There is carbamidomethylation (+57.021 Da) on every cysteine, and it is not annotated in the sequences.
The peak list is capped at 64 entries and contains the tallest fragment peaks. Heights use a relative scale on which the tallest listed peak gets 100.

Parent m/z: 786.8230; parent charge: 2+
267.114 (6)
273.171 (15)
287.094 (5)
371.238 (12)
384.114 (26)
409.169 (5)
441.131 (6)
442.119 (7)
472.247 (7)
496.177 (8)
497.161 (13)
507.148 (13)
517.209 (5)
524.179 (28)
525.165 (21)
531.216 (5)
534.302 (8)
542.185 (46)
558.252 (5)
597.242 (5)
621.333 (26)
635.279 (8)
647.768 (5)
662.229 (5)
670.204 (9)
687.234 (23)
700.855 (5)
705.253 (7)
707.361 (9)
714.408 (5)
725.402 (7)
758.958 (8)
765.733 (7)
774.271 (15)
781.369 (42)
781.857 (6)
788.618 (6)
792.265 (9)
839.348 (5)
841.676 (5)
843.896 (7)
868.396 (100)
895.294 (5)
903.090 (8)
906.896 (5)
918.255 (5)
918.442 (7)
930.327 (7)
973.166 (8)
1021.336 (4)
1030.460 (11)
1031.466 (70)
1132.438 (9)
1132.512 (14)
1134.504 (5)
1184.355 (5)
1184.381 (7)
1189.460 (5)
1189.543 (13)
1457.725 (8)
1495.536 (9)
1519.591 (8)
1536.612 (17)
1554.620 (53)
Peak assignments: 287.094: b3; 371.238: y3; 384.114: b4; 409.169: int GTYS; 441.131: b5; 524.179: b6-H2O; 525.165: b6-NH3; 534.302: y4; 542.185: b6; 558.252: y9-NH3^2+; 621.333: y5; 687.234: b7-H2O; 705.253: b7; 774.271: b8-H2O; 781.369: y6; 792.265: b8; 868.396: y7; 1021.336: b10-H2O; 1031.466: y8; 1132.512: y9; 1184.381: b11-H2O; 1189.543: y10
ID: DNGN[-17.0265]GTYSCSYVPR
How sure: 60%
Next best: DN[-17.0265]GNGTYSCSYVPR (30%)
The doubt is over which residue is modified.
Protein match: Filamin-A (FLNA, P21333); Taxon: Homo sapiens; Observed mass: 1571.631 Da

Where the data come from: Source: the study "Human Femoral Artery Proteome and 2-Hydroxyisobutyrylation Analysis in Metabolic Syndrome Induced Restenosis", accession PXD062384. The sample comes from Homo sapiens. Digestion enzyme: trypsin. What were the spectra measured on? timsTOF Pro. Fragment peaks have been charge-reduced to 1+ wherever their charge could be determined.